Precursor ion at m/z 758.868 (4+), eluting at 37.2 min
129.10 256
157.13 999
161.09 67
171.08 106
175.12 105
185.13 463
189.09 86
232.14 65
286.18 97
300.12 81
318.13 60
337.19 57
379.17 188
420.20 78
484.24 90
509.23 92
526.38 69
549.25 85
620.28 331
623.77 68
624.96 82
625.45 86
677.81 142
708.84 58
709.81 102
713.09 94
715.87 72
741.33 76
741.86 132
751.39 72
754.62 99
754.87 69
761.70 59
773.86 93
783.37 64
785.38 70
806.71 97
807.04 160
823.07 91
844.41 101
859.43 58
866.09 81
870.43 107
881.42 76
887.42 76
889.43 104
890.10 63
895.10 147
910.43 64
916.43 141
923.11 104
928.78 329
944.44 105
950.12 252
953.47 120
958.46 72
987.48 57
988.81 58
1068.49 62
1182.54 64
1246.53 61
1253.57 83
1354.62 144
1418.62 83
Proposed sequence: ALTSELANARDESKKTANDM(+15.99)IHAENMR [high]
Mods: oxidation on M20; Chemical formula: C122H206N40O46S2; Theoretical neutral mass: 3031.4451 Da; Intensity explained: 66%; Protein match: Moesin (MSN, P26038); Measured neutral mass: 3031.443 Da; Order taken from the database: A1-L2, A7-E12, S13-K14, T16-A17, N18-D19, N25-M26
Matched peaks:
175.12 → y1
420.20 → y3
549.25 → y4
620.28 → y5
379.17 → y6++
870.43 → y7
509.23 → y8++
1246.53 → y10
623.77 → y10++
1418.62 → y12
709.81 → y12++
773.86 → y13++
881.42 → y15++
806.71 → y21+++
844.41 → y22+++
887.42 → y23+++
916.43 → y24+++
950.12 → y25+++
185.13 → b2
286.18 → b3
1068.49 → y9-CH4SO
1182.54 → y10-CH4SO
1253.57 → y11-CH4SO
1354.62 → y12-CH4SO
677.81 → y12-CH4SO++
741.86 → y13-CH4SO++
484.24 → b5-H2O
157.13 → a2
754.62 → precursor-NH3++++
161.09 → internal-TS-CO
171.08 → internal-TS-H2O
189.09 → internal-TS
300.12 → internal-TSE-H2O
318.13 → internal-TSE
754.87 → precursor-NH3++++ M+1
807.04 → y21+++ M+1

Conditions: The sample was prepared from Homo sapiens. Sample conditions: clinical group: histologically normal; time: fetal; material: ovary; extract: basic reversed-phase peptide fractionation; method: basic reversed-phase fractionation, LTQ Orbitrap Elite; fraction: 06. The proteins had been digested by trypsin. The technique used to fragment the peptides was HCD.